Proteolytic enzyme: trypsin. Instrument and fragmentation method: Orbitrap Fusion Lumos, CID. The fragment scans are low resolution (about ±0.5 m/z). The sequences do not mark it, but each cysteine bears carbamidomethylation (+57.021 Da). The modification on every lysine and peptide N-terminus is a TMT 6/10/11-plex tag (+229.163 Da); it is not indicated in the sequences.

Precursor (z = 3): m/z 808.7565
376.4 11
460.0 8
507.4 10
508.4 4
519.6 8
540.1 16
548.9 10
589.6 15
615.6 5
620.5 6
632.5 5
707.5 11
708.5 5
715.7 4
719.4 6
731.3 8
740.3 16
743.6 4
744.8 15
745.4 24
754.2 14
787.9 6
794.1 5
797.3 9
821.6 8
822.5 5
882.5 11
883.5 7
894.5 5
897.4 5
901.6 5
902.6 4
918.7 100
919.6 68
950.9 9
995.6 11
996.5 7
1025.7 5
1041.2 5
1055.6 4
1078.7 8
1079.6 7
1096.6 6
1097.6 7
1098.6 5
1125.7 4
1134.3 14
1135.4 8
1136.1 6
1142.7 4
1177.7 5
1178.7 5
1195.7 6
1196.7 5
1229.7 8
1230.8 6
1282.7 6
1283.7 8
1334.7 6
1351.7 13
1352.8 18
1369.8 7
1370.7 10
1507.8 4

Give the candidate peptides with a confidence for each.
DGTESYLTVSSHPNSLMK
Confidence: very high, 99%

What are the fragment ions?
mz,ion
918.7,y(6)
919.6,y(6) iso1
589.6,b(9)-H2O(2+)
754.2,b(12)(2+)
1351.7,b(11)-H2O
995.6,b(7)
707.5,y(4)
376.4,y(1)
882.5,b(6)
548.9,b(8)(2+)
507.4,y(2)
1078.7,b(8)-H2O
460.0,y(6)(2+)
821.6,y(5)
1229.7,y(9)
1369.8,b(11)
996.5,b(7) iso1
1079.6,b(8)-H2O iso1
883.5,b(6) iso1
1282.7,b(10)
1096.6,b(8)
719.4,b(5)
620.5,y(3)
1230.8,y(9) iso1
1195.7,b(9)
822.5,y(5) iso1
632.5,b(4)
1196.7,b(9) iso1
615.6,y(9)(2+)
708.5,y(4) iso1
1177.7,b(9)-H2O
901.6,y(6)-NH3
1055.6,y(7)
715.7,y(11)(2+)
1125.7,y(8)-NH3
508.4,y(2) iso1
1142.7,y(8)

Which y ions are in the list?
y1, y2, y3, y4, y5, y6, y7, y8, y9 and y11.

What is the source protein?
Serine/threonine-protein kinase PLK1 (PLK1, P53350), residues 457 to 474.